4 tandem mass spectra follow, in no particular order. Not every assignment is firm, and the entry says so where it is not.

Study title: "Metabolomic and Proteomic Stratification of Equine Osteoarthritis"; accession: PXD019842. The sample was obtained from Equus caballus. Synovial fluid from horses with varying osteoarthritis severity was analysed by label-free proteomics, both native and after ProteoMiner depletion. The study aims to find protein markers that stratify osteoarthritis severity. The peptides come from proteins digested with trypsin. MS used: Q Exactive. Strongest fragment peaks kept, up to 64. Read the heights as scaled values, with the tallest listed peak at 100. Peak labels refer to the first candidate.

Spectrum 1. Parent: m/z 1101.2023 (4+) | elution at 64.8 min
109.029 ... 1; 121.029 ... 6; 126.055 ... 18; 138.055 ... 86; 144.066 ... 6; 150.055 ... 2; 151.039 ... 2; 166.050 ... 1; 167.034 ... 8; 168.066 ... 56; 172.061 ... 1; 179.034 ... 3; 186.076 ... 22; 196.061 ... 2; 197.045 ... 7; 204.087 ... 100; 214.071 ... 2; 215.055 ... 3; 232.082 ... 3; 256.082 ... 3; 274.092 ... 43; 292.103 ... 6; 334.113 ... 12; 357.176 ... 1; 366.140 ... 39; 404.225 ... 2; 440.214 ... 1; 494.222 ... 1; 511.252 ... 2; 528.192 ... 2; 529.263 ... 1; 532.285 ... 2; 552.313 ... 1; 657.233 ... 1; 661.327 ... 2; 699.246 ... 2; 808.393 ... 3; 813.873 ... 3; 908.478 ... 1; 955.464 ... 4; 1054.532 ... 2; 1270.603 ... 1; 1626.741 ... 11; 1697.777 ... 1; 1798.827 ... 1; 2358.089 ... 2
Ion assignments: no assignments
Matches: none found
Observed mass: 4400.780 Da

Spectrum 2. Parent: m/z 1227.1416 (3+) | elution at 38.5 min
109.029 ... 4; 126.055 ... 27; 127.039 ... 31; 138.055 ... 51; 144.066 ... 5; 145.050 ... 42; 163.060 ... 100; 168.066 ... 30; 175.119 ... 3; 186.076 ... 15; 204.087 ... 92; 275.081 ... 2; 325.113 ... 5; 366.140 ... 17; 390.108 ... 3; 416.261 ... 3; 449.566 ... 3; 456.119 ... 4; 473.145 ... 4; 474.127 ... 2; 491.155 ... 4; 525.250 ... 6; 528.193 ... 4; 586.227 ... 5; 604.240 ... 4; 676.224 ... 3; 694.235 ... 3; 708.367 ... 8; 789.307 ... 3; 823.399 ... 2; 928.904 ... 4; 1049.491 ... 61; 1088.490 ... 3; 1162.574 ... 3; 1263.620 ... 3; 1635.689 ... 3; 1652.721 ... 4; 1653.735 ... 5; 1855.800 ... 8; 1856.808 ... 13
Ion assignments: 175.119 = y1 +R; 416.261 = y3 +IQ; 708.367 = y5 +YE; 823.399 = y6 +D; 1049.491 = y8 +PE; 525.250 = y8++; 1162.574 = y9 +I; 1263.620 = y10 +T; 275.081 = b2 +C[Carbamidomethyl]N; 390.108 = b3 +D; 491.155 = b4 +T; 604.240 = b5 +I; 473.145 = b4-H2O; 474.127 = b4-NH3; 586.227 = b5-H2O; 138.055 = oxonium HexNAc fragment; 144.066 = oxonium HexNAc fragment; 168.066 = oxonium HexNAc-2H2O; 186.076 = oxonium HexNAc-H2O; 204.087 = oxonium HexNAc; 366.140 = oxonium HexHexNAc; 528.193 = oxonium Hex2HexNAc; 1652.721 = Y0; 1855.800 = Y1; 1653.735 = Y0 M+1; 1856.808 = Y1 M+1
Matches:
- C[Carbamidomethyl]N[Glycan:HexNAc2Hex10]DTIPEDYEIQR (good)
From protein: Cartilage oligomeric matrix protein (COMP, F6U3D3)
Organism: Equus caballus
Observed mass: 3678.403 Da

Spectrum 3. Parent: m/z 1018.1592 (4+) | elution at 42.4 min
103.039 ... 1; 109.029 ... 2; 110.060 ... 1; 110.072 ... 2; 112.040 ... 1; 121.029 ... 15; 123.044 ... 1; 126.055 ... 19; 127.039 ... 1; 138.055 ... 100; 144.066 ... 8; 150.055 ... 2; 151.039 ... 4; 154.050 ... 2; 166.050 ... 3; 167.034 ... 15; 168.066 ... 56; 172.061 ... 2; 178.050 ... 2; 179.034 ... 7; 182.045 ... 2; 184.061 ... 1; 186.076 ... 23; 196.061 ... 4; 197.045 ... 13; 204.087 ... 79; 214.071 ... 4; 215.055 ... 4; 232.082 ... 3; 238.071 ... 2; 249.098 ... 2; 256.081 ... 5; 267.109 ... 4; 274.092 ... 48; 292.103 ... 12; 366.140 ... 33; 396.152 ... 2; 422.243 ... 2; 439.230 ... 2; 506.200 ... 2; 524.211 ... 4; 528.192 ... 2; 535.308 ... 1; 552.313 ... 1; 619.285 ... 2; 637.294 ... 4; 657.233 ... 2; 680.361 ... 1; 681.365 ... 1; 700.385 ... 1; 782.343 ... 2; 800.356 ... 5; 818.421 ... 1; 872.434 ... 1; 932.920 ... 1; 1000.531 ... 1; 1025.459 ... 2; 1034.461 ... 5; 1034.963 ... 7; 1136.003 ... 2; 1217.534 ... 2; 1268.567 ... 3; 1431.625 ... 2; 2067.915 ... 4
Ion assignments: 422.243 = y3 +FQK; 267.109 = b2 +EH; 396.152 = b3 +E; 524.211 = b5 +GA; 637.294 = b6 +I; 800.356 = b7 +Y; 249.098 = b2-H2O; 506.200 = b5-H2O; 619.285 = b6-H2O; 782.343 = b7-H2O; 138.055 = oxonium HexNAc fragment; 144.066 = oxonium HexNAc fragment; 168.066 = oxonium HexNAc-2H2O; 186.076 = oxonium HexNAc-H2O; 204.087 = oxonium HexNAc; 274.092 = oxonium NeuAc-H2O; 292.103 = oxonium NeuAc; 366.140 = oxonium HexHexNAc; 528.192 = oxonium Hex2HexNAc; 657.233 = oxonium HexHexNAcNeuAc; 932.920 = Y0++; 1034.461 = Y1++; 1136.003 = Y2++; 2067.915 = Y1; 110.072 = imm. H; 1034.963 = Y1++ M+1
Matches:
- EHEGAIYPDN[Glycan:HexNAc4Hex5NeuAc2]TTDFQK (good)
From protein: Ceruloplasmin (CP, F6PQ46)
Organism: Equus caballus
Observed mass: 4068.608 Da

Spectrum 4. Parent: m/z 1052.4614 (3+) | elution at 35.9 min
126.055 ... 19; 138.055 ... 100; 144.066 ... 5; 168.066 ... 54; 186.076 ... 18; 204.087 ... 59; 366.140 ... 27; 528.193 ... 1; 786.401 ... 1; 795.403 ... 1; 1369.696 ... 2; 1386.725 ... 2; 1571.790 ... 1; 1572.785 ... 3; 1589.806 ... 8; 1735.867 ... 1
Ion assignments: no assignments
Matches: no reliable match
Observed mass: 3154.362 Da